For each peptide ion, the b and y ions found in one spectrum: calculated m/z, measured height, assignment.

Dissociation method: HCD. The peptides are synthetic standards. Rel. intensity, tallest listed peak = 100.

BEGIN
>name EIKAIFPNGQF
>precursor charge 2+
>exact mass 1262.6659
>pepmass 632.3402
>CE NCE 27
166.086 : 61 y1
294.145 : 13 y2
351.166 : 4 y3
442.266 : 24 b4
485.771 : 6 b9^2
549.801 : 11 b10^2
555.350 : 42 b5
562.262 : 100 y5
702.419 : 58 b6
709.330 : 65 y6
913.514 : 11 b8
970.536 : 9 b9
1021.547 : 18 y9
1098.594 : 12 b10
END

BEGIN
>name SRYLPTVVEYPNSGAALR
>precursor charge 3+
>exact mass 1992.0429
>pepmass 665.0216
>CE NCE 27
175.119 : 3 y1
359.240 : 2 y3
359.698 : 1 b6^2
393.217 : 41 y8^2
409.232 : 11 b7^2
430.277 : 1 y4
458.766 : 17 b8^2
474.749 : 18 y9^2
487.299 : 7 y5
520.288 : 6 b4
523.287 : 12 b9^2
574.331 : 9 y6
653.346 : 1 b11^2
688.374 : 11 y7
718.388 : 9 b6
785.426 : 100 y8
817.457 : 37 b7
916.525 : 13 b8
948.490 : 23 y9
1045.568 : 42 b9
1077.532 : 14 y10
1176.601 : 4 y11
1208.631 : 14 b10
END

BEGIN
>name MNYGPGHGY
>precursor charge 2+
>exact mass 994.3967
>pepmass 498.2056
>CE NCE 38
182.081 : 16 y1
239.103 : 10 y2
246.091 : 100 b2
265.622 : 11 y5^2
375.664 : 3 y7^2
376.162 : 94 y3
409.154 : 5 b3
433.183 : 22 y4
530.236 : 96 y5
587.257 : 98 y6
750.321 : 36 y7
864.363 : 14 y8
END

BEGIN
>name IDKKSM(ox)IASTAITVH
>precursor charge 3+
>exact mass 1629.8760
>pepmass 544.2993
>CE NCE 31
156.077 : 100 y1
229.118 : 19 b2
255.145 : 20 y2
321.184 : 2 y6^2
356.193 : 23 y3
360.191 : 3 b6^2
364.701 : 1 y7^2
416.733 : 7 b7^2
452.252 : 14 b8^2
469.277 : 20 y4
495.768 : 4 b9^2
540.314 : 20 y5
546.292 : 3 b10^2
581.810 : 7 b11^2
637.842 : 5 y12^2
638.352 : 8 b12^2
641.362 : 15 y6
688.876 : 4 b13^2
701.890 : 17 y13^2
719.376 : 9 b6
728.394 : 40 y7
738.411 : 2 b14^2
759.403 : 21 y14^2
799.431 : 12 y8
832.460 : 3 b7
903.497 : 3 b8
912.515 : 1 y9
1146.582 : 2 y11
1162.614 : 2 b11
END

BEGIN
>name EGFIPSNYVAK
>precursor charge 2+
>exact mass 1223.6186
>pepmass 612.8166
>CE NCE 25
147.113 : 1 y1
187.071 : 5 b2
334.140 : 32 b3
389.708 : 15 y7^2
446.250 : 3 y8^2
447.224 : 7 b4
681.357 : 3 y6
778.409 : 100 y7
891.493 : 8 y8
END